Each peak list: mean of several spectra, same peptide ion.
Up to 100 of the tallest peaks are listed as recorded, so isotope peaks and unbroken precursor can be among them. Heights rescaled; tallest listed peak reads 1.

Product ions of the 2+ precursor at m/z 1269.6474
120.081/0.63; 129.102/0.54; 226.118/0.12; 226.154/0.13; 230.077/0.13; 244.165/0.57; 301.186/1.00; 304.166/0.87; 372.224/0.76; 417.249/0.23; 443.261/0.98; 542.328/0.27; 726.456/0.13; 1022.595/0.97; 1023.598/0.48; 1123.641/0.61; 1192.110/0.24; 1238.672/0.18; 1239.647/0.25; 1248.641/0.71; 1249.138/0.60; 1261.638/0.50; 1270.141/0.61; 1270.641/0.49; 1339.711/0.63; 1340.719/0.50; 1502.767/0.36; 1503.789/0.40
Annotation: y2+ 244.165; y3+ 301.186; y4+ 372.224; y5+ 443.261; y6+ 542.328; y8+ 726.456; y12+ 1022.595; y13+ 1123.641; y14+ 1238.672; y15+ 1339.711; y16+ 1502.767; b2+ 304.166; b3+ 417.249; y2-H2O+ 226.154; a1+ 129.102; int. PAG 226.118; int. DN 230.077; F immonium 120.081; y12+ 13C 1023.598; y15+ 13C 1340.719; y16+ 13C 1503.789
Sequence: (+43.01)-LFIDNFDKYTDTPAGAALVAAGPK
Reliability: firm
Backbone bonds with an ion: 13 of 23

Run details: The sample was prepared from Escherichia coli. Fragmentation | HCD.